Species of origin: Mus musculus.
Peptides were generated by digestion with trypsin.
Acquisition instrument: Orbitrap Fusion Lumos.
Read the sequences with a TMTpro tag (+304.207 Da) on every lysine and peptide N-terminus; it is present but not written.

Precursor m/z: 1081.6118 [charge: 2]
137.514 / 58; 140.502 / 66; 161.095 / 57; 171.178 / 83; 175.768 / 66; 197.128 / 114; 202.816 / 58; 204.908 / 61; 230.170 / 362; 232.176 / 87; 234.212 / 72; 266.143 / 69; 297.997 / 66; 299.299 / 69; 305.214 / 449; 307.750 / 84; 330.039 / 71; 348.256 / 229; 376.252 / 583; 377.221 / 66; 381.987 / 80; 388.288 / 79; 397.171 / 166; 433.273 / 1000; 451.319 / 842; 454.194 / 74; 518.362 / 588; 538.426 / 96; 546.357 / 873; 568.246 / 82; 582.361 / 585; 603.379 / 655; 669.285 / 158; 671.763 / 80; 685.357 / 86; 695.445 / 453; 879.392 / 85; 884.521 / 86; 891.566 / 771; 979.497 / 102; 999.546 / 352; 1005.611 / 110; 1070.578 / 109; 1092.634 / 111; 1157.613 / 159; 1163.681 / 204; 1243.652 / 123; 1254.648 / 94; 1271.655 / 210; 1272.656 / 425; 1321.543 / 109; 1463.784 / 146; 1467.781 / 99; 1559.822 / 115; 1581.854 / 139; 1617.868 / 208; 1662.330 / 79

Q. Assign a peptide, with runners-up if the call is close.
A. AGIGPPSDASNPVLMK - firm, 99%

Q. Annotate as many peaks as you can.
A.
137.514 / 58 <?>; 140.502 / 66 <?>; 161.095 / 57 <?>; 171.178 / 83 <?>; 175.768 / 66 <?>; 197.128 / 114 <int. PV>; 202.816 / 58 <?>; 204.908 / 61 <?>; 230.170 / 362 <?>; 232.176 / 87 <?>; 234.212 / 72 <?>; 266.143 / 69 <?>; 297.997 / 66 <?>; 299.299 / 69 <?>; 305.214 / 449 <cleaved tag>; 307.750 / 84 <?>; 330.039 / 71 <?>; 348.256 / 229 <a1>; 376.252 / 583 <b1>; 377.221 / 66 <?>; 381.987 / 80 <?>; 388.288 / 79 <?>; 397.171 / 166 <int. PPSD>; 433.273 / 1000 <b2>; 451.319 / 842 <y1>; 454.194 / 74 <?>; 518.362 / 588 <a3>; 538.426 / 96 <?>; 546.357 / 873 <b3>; 568.246 / 82 <?>; 582.361 / 585 <y2>; 603.379 / 655 <b4>; 669.285 / 158 <?>; 671.763 / 80 <?>; 685.357 / 86 <?>; 695.445 / 453 <y3>; 879.392 / 85 <?>; 884.521 / 86 <b7>; 891.566 / 771 <y5>; 979.497 / 102 <?>; 999.546 / 352 <b8>; 1005.611 / 110 <y6>; 1070.578 / 109 <b9>; 1092.634 / 111 <y7>; 1157.613 / 159 <b10>; 1163.681 / 204 <y8>; 1243.652 / 123 <a11>; 1254.648 / 94 <?>; 1271.655 / 210 <b11>; 1272.656 / 425 <?>; 1321.543 / 109 <?>; 1463.784 / 146 <?>; 1467.781 / 99 <b13>; 1559.822 / 115 <?>; 1581.854 / 139 <?>; 1617.868 / 208 <?>; 1662.330 / 79 <?>

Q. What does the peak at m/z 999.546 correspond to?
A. m/z 999.546 is due to b8, that is, the first 8 residues (AGIGPPSD), charge 1+.

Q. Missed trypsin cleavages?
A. Missed cleavages: none.

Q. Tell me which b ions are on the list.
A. b1, b2, b3, b4, b7, b8, b9, b10, b11 and b13.